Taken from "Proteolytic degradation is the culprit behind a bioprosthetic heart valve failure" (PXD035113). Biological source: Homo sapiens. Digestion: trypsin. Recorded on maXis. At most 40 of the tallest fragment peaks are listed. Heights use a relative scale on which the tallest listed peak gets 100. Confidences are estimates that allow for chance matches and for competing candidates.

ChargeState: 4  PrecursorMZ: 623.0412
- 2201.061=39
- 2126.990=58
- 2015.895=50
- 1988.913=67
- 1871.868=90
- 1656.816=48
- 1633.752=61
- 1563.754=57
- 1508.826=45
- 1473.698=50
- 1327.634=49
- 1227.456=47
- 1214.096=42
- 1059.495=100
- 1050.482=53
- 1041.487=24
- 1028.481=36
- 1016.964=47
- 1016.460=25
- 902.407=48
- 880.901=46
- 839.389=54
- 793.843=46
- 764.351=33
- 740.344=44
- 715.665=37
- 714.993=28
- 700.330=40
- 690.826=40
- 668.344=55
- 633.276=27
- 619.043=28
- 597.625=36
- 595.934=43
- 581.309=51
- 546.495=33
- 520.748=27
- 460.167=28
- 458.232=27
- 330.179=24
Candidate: IDTQDIEASHYR(cit)GYGNSDYKR
Match confidence: 0.30
Peaks accounted for: 458.232 (b4), 581.309 (y4), 668.344 (y5), 793.843 (y13-17^2+), 839.389 (y7), 902.407 (y15^2+), 1016.460 (y17^2+), 1016.964 (y17^2+ isotope), 1041.487 (y9-18), 1059.495 (y9), 1633.752 (b14-17)